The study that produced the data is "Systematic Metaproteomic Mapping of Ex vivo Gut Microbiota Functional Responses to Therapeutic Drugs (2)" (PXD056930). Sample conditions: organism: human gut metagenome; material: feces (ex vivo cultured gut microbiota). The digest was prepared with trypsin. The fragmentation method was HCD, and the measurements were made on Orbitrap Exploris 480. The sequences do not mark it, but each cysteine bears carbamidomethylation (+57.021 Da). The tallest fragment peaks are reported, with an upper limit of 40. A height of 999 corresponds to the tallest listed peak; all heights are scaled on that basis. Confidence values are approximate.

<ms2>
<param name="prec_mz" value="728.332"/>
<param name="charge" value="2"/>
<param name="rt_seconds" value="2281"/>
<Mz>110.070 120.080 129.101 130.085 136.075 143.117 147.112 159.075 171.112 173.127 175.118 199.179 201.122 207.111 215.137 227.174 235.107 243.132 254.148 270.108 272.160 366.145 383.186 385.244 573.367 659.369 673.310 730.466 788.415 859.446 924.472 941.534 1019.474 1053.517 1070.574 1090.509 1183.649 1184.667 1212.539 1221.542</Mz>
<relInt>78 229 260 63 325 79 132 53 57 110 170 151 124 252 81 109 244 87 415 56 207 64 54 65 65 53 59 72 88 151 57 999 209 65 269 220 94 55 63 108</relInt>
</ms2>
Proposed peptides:
#1 AYMACAEELIER - very strong, 99%
Calculated monoisotopic mass: 1454.6534 Da; Matched intensity: 31%; Bond coverage: 7 of 11; Observed mass: 1454.649 Da
Annotated peaks: y1 (175.12); y5 (659.37); y6 (788.42); y7 (859.45); y8 (1019.47); y9 (1090.51); y10 (1221.54); b2 (235.11); b3 (366.15); a2 (207.11); Y immonium (136.08)